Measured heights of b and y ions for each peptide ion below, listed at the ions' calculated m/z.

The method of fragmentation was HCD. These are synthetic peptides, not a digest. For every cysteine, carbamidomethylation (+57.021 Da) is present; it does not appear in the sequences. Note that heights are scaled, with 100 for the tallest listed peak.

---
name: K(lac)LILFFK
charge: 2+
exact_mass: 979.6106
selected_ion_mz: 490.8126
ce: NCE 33
peaks:
  147.11: 63  # y1
  294.18: 81  # y2
  314.21: 51  # b2
  427.29: 55  # b3
  441.25: 76  # y3
  540.38: 10  # b4
  554.33: 54  # y4
  667.42: 100  # y5
  780.50: 37  # y6

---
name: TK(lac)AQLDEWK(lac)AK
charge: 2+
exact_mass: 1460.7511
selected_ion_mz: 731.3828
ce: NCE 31
peaks:
  147.11: 69  # y1
  218.15: 20  # y2
  302.17: 96  # b2
  373.21: 52  # b3
  418.27: 21  # y3
  424.71: 1  # y6 2+
  429.71: 5  # b7 2+
  501.27: 13  # b4
  604.35: 31  # y4
  658.33: 2  # b10 2+
  680.86: 2  # y10 2+
  729.38: 5  # b6
  733.39: 12  # y5
  848.41: 25  # y6
  858.42: 45  # b7
  961.50: 36  # y7
  1044.50: 2  # b8
  1160.59: 100  # y9

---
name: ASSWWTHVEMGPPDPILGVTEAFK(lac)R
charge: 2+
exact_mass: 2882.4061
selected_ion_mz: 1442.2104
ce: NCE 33
peaks:
  159.08: 1  # b2
  175.12: 10  # y1
  375.24: 4  # y2
  522.30: 4  # y3
  593.34: 12  # y4
  722.38: 2  # y5
  806.44: 2  # y14 2+
  823.43: 8  # y6
  922.50: 3  # y7
  979.52: 14  # y8
  981.46: 1  # b18 2+
  1083.06: 2  # y19 2+
  1092.60: 8  # y9
  1133.58: 2  # y20 2+
  1226.62: 1  # y21 2+
  1302.74: 100  # y11
  1417.77: 2  # y12
  1514.82: 5  # y13
  1611.87: 20  # y14
  1668.90: 17  # y15
  1799.94: 7  # y16
  1928.98: 9  # y17
  1961.92: 2  # b18

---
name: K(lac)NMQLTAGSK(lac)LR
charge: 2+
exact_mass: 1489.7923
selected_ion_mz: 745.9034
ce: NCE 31
peaks:
  175.12: 26  # y1
  288.20: 7  # y2
  315.17: 74  # b2
  446.21: 42  # b3
  488.32: 1  # y3
  574.27: 12  # b4
  575.35: 4  # y4
  602.31: 2  # b10 2+
  632.37: 42  # y5
  687.35: 8  # b5
  703.41: 48  # y6
  804.46: 100  # y7
  917.54: 77  # y8
  1045.60: 39  # y9
  1176.64: 32  # y10
  1290.68: 9  # y11

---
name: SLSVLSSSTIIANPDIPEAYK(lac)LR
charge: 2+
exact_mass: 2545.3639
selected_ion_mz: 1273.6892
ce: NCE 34
peaks:
  175.12: 17  # y1
  201.12: 16  # b2
  288.16: 16  # b3
  288.20: 7  # y2
  387.22: 12  # b4
  488.32: 7  # y3
  500.31: 11  # b5
  587.34: 4  # b6
  651.38: 8  # y4
  722.42: 24  # y5
  948.51: 90  # y7
  1061.60: 81  # y8
  1176.63: 8  # y9
  1273.68: 100  # y10
  1273.70: 100  # b13
  1387.72: 42  # y11
  1458.76: 56  # y12
  1571.84: 54  # y13
  1684.93: 13  # y14
  1785.97: 12  # y15
  1873.01: 4  # y16
  1960.04: 5  # y17

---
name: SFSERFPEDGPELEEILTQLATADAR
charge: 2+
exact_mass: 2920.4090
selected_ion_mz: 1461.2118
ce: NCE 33
peaks:
  175.12: 10  # y1
  246.16: 56  # y2
  361.18: 3  # y3
  604.30: 2  # y6
  607.28: 9  # b5
  746.34: 2  # b13 2+
  754.35: 5  # b6
  946.50: 2  # y9
  980.45: 7  # b8
  1059.58: 2  # y10
  1095.47: 100  # b9
  1152.50: 3  # b10
  1172.66: 4  # y11
  1236.12: 5  # y22 2+
  1301.71: 4  # y12
  1378.59: 3  # b12
  1543.83: 4  # y14
  1826.95: 45  # y17

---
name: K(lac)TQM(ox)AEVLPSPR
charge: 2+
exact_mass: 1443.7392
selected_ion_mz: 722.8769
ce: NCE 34
peaks:
  175.12: 80  # y1
  272.17: 14  # y2
  302.17: 24  # b2
  359.20: 9  # y3
  430.23: 19  # b3
  456.26: 100  # y4
  569.34: 53  # y5
  577.27: 7  # b4
  668.41: 37  # y6
  777.34: 7  # b6
  797.45: 32  # y7
  868.49: 69  # y8
  1015.52: 20  # y9
  1143.58: 15  # y10
  1244.63: 13  # y11

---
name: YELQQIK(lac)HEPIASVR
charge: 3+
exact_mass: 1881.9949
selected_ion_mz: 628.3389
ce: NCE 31
peaks:
  175.12: 35  # y1
  274.19: 4  # y2
  293.11: 100  # b2
  321.70: 22  # y6 2+
  361.22: 10  # y3
  432.26: 24  # y4
  454.75: 10  # y8 2+
  545.34: 10  # y5
  554.81: 20  # y9 2+
  611.35: 33  # y10 2+
  642.39: 82  # y6
  662.31: 6  # b5
  675.38: 17  # y11 2+
  739.41: 22  # y12 2+
  771.44: 40  # y7
  775.40: 8  # b6
  795.95: 42  # y13 2+
  805.41: 3  # b13 2+
  860.47: 2  # y14 2+
  908.49: 34  # y8
  1108.61: 32  # y9
  1221.69: 8  # y10
  1241.62: 2  # b9
  1349.75: 5  # y11

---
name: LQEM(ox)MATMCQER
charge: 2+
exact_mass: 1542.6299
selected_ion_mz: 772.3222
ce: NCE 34
peaks:
  175.12: 100  # y1
  242.15: 73  # b2
  304.16: 32  # y2
  371.19: 38  # b3

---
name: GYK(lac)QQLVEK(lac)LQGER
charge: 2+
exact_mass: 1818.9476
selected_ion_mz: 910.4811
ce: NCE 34
peaks:
  175.12: 92  # y1
  221.09: 9  # b2
  304.16: 14  # y2
  361.18: 23  # y3
  421.21: 47  # b3
  489.24: 23  # y4
  602.33: 27  # y5
  677.33: 11  # b5
  790.41: 9  # b6
  802.44: 47  # y6
  931.48: 86  # y7
  1030.55: 100  # y8
  1143.64: 93  # y9
  1271.70: 67  # y10
  1399.75: 66  # y11

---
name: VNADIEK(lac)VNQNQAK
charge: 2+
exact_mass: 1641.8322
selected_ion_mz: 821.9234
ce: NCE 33
peaks:
  147.11: 12  # y1
  214.12: 78  # b2
  218.15: 16  # y2
  285.16: 19  # b3
  346.21: 13  # y3
  400.18: 57  # b4
  460.25: 34  # y4
  501.27: 3  # y8 2+
  513.27: 10  # b5
  588.31: 18  # y5
  642.31: 8  # b6
  702.35: 100  # y6
  801.42: 75  # y7
  842.43: 8  # b7
  1001.54: 68  # y8
  1130.58: 89  # y9
  1243.66: 30  # y10
  1358.69: 31  # y11
  1429.73: 21  # y12

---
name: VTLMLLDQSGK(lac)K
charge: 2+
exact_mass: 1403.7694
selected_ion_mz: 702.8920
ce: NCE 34
peaks:
  147.11: 13  # y1
  201.12: 31  # b2
  314.21: 9  # b3
  404.25: 10  # y3
  491.28: 20  # y4
  558.33: 100  # b5
  619.34: 15  # y5
  734.37: 28  # y6
  847.45: 38  # y7
  960.54: 41  # y8
  1091.58: 26  # y9
  1204.66: 16  # y10

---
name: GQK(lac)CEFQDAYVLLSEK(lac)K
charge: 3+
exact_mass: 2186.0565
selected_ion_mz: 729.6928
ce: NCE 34
peaks:
  147.11: 17  # y1
  186.09: 11  # b2
  338.70: 2  # y5 2+
  347.23: 70  # y2
  386.20: 33  # b3
  476.27: 19  # y3
  563.30: 99  # y4
  676.39: 92  # y5
  789.47: 100  # y6
  822.35: 3  # b6
  888.54: 60  # y7
  950.40: 3  # b7
  1051.60: 36  # y8
  1065.43: 3  # b8
  1122.64: 10  # y9
  1237.67: 15  # y10